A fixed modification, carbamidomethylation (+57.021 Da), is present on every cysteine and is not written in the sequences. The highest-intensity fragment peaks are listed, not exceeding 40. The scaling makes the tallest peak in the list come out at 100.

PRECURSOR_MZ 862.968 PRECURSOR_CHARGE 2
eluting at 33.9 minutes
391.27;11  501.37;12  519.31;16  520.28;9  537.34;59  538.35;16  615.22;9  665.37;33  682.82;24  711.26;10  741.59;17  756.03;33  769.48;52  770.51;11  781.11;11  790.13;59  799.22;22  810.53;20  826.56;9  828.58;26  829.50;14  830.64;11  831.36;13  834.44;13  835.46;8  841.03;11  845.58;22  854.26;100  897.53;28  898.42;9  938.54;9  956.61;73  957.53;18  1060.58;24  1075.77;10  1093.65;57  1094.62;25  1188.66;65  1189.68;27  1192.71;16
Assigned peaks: 537.34 y5, 665.37 y6 +K, 828.58 y7 +Y, 956.61 y9 +GA, 1093.65 y10 +H, 1192.71 y11 +V, 756.03 y14 2+ +FGN, 769.48 b7, 826.56 b8 +G, 897.53 b9 +A, 1060.58 b10 +Y, 1188.66 b11 +K, 790.13 b15 2+, 519.31 y5-H2O, 810.53 y7-H2O, 938.54 y9-H2O, 391.27 a4, 854.26 prec-H2O 2+, 538.35 y5 isotope, 770.51 b7 isotope, 829.50 y7 isotope, 898.42 b9 isotope, 957.53 y9 isotope, 1094.62 y10 isotope, 1189.68 b11 isotope
Top candidate: LTFGNVHGAYKPGHVK (high, 99%)
Modified residues: none
Elemental formula: C80H121N23O20
Theoretical neutral mass: 1723.9158 Da
Explained intensity: 80%
Backbone bonds with an ion: 9 of 15
Observed mass: 1723.921 Da
Termini: one end was not made by the enzyme

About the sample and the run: The sample originates from Cutibacterium granulosum DSM 20700. For digestion, trypsin was used. Acquisition details: instrument Orbitrap Fusion Lumos, fragmentation CID. The fragment scans are low resolution (about ±0.5 m/z).